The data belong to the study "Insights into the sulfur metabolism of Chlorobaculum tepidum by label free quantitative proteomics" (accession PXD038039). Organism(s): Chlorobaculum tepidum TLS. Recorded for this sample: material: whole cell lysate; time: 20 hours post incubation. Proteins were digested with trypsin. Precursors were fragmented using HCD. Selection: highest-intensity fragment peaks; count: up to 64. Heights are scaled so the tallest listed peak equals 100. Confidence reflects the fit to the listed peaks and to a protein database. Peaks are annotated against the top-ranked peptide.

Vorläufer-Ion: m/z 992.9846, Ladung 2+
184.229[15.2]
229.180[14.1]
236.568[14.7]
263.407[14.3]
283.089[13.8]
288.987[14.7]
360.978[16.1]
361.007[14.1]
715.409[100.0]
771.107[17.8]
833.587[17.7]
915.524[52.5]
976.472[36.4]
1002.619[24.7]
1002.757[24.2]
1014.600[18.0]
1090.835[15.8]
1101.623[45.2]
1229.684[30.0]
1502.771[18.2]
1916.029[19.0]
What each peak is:
| m/z | ion |
|---|---|
| 715.409 | y7 |
| 915.524 | y9 |
| 1014.600 | y10 |
| 1101.623 | y11 |
| 1229.684 | y12 |
| 1502.771 | y15 |
Matches:
* GDFYGSEQSVTVPAATTVR (confidence 90%)
Share of listed intensity explained: 49%
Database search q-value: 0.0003
From protein: Isocitrate dehydrogenase [NADP] (icd, Q8KFH5)
Species: Chlorobaculum tepidum
Neutral mass: 1983.955 Da
Order taken from the database: G1-Y4, G5-E7, T11-V12, P13-R19